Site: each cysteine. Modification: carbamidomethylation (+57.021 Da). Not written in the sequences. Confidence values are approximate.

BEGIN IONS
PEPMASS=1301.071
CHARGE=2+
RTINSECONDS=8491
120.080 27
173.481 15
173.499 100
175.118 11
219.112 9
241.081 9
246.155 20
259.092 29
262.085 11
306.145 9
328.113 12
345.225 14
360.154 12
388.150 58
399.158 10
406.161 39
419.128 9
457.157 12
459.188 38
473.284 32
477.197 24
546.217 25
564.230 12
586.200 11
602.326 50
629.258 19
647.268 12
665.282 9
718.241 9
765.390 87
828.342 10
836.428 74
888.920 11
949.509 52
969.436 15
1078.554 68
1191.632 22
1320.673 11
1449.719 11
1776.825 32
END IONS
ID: EEFASTCPDDEEIELAYEQVAR [very high]
Chemical formula: C110H165N27O44S
Matched intensity: 81%
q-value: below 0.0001
Protein match: Chloride intracellular channel protein 1 (Clic1, Q9Z1Q5)
Residues: 217-238
Protein's organism: Mus musculus
Residues whose order the peaks leave open: P8-D10
Explained peaks: [(120.080, "imm. F"), (175.118, "y1"), (219.112, "int. FA"), (241.081, "b2-H2O"), (246.155, "y2"), (259.092, "b2"), (262.085, "int. TC"), (306.145, "int. FAS"), (328.113, "int. PDD"), (345.225, "y3"), (388.150, "b3-H2O"), (406.161, "b3"), (457.157, "int. PDDE"), (459.188, "b4-H2O"), (473.284, "y4"), (477.197, "b4"), (546.217, "b5-H2O"), (564.230, "b5"), (586.200, "int. PDDEE"), (602.326, "y5"), (647.268, "b6-H2O"), (665.282, "b6"), (765.390, "y6"), (836.428, "y7"), (888.920, "y15 2+"), (949.509, "y8"), (1078.554, "y9"), (1191.632, "y10"), (1320.673, "y11"), (1449.719, "y12"), (1776.825, "y15")]

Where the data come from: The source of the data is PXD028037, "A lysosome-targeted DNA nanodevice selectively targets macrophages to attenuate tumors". Taxon: Mus musculus. Proteins were subjected to digestion with trypsin. The mass spectrometer used was Orbitrap Fusion Lumos, with HCD as the fragmentation method.